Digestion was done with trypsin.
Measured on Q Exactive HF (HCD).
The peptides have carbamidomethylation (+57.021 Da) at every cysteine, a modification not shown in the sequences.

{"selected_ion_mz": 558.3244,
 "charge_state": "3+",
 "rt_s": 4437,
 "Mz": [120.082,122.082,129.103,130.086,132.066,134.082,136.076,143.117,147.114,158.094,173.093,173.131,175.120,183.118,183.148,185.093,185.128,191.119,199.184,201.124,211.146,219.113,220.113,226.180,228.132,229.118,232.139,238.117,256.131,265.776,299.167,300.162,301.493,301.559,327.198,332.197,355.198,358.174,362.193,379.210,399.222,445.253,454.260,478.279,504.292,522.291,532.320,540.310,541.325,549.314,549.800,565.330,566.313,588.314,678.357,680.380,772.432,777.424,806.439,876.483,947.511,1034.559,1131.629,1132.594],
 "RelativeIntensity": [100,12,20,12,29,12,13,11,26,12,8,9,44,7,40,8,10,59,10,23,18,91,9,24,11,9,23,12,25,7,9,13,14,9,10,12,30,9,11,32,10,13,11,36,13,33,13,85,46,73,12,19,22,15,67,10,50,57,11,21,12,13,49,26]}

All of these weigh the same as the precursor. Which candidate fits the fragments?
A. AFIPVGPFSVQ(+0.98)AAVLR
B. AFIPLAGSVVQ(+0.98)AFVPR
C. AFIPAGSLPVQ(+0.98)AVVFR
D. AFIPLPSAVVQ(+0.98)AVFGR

(D)

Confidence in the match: 99%
Fragment assignments:
120.08	imm(F)
158.09	y1-17
175.12	y1
183.15	internal IP-28
185.09	internal PS
191.12	a2
201.12	internal VQ(+0.98)-28
211.15	internal IP
219.11	b2
229.12	internal VQ(+0.98)
232.14	y2
238.12	internal PSA-18
256.13	internal PSA
332.20	b3
355.20	internal PSAV
379.21	y3
399.22	internal AVVQ(+0.98)
478.28	y4
549.31	y5
566.31	y11^2
678.36	y6
777.42	y7
876.48	y8
1034.56	y10
1131.63	y11